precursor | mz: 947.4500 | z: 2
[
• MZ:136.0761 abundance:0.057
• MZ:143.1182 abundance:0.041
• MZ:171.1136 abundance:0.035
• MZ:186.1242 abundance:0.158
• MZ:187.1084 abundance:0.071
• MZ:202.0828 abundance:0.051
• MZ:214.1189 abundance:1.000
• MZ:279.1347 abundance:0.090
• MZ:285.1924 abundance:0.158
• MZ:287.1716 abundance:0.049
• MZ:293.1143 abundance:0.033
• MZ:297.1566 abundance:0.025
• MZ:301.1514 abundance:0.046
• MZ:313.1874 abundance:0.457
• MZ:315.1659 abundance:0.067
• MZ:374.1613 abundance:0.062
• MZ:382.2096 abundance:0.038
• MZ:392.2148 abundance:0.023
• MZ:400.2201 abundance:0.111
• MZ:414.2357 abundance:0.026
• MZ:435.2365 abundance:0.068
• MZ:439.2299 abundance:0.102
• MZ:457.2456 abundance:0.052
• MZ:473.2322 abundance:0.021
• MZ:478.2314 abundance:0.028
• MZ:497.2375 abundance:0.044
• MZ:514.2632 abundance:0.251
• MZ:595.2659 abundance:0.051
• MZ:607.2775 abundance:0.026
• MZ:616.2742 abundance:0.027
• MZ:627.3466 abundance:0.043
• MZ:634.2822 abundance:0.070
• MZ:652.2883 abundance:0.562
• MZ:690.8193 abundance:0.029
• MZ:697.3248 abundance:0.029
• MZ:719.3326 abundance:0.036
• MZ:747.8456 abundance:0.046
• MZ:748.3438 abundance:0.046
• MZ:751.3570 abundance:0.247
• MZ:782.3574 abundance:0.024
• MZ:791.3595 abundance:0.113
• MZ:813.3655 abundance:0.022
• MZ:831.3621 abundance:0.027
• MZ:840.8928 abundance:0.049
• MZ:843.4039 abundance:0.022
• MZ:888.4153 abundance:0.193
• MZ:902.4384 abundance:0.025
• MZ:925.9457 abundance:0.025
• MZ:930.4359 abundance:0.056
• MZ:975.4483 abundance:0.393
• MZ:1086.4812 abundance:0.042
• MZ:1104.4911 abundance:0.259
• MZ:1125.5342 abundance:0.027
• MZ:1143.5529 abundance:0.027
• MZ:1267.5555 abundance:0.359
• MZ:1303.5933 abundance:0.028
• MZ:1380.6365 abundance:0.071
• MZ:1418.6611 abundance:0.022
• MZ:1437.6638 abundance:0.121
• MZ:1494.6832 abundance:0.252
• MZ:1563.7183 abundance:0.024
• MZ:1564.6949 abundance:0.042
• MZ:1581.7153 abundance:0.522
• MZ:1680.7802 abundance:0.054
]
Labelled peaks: 279.13 -> y2 +PY, 435.24 -> y3 +R, 595.27 -> y4 +C[+57.0215], 652.29 -> y5 +G, 751.36 -> y6 +V, 888.42 -> y7 +H, 975.45 -> y8 +S, 1104.49 -> y9 +E, 1267.56 -> y10 +Y, 634.28 -> y10++, 1380.64 -> y11 +L, 690.82 -> y11++, 1437.66 -> y12 +G, 719.33 -> y12++, 1494.68 -> y13 +G, 747.85 -> y13++, 1581.72 -> y14 +S, 791.36 -> y14++, 1680.78 -> y15 +V, 840.89 -> y15++, 214.12 -> b2 +[+43.0058]-GL, 313.19 -> b3 +V, 400.22 -> b4 +S, 457.25 -> b5 +G, 514.26 -> b6 +G, 627.35 -> b7 +L, 1143.55 -> b11, 1086.48 -> y9-H2O, 1564.69 -> y14-NH3, 782.36 -> y14-H2O++, 382.21 -> b4-H2O, 439.23 -> b5-H2O, 1125.53 -> b11-H2O, 186.12 -> a2, 285.19 -> a3, 143.12 -> internal-GL-CO, 171.11 -> internal-GL, 187.11 -> internal-VS, 202.08 -> internal-SGG, 293.11 -> internal-YE, 301.15 -> internal-VSGG, 315.17 -> internal-SGGL, 374.16 -> internal-GC[+57.0215]R, 473.23 -> internal-VGC[+57.0215]R, 136.08 -> Y immonium, 748.34 -> y13++ isotope
Candidates:
#1 [+43.0058]-GLVSGGLYESHVGC[+57.0215]RPY (confidence 99%)
Theoretical neutral mass: 1892.8839 Da | Precursor mass error: +0.8 ppm | Explained intensity: 93% | Cleavages seen: 14 of 16 | Protein match: Cathepsin B (CTSB, P07858) | Location: 166-182 | Species: Homo sapiens | Residues the ladder does not order: G1-L2, P16-Y17

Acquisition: In terms of species, the sample is from Homo sapiens. Conditions of this sample: material: lung tissue; clinical group: lung squamous cell carcinoma tumor; method: label-free LC-MS/MS, Q Exactive, basic reversed-phase fractionation; fraction: bRPLC fraction 09. The fragments were produced by HCD.